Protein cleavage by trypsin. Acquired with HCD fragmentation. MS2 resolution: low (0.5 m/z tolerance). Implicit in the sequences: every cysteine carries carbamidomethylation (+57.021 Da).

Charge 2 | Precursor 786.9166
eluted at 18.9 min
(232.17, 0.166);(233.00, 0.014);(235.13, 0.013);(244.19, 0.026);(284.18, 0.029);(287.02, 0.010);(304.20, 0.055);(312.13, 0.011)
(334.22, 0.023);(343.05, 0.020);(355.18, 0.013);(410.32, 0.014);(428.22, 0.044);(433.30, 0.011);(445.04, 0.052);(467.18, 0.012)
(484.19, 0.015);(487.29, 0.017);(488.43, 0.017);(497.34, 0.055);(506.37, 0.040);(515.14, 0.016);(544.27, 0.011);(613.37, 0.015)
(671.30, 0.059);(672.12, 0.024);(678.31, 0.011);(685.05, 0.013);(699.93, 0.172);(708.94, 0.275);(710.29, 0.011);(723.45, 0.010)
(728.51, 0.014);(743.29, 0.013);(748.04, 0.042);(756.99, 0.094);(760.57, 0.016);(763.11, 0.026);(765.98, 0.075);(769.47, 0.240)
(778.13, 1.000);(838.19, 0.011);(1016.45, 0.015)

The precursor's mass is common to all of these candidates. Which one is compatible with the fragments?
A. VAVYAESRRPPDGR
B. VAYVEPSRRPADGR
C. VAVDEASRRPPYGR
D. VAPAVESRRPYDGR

Choose B, VAYVEPSRRPADGR. The number of matched b and y ions is 5 for A, 8 for B, 4 for C and 6 for D.

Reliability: high
Fragment ions:
232.17: y2
334.22: b3
506.37: y9++
671.30: y6
672.12: y6 M+1
699.93: b13++
778.13: precursor-H2O++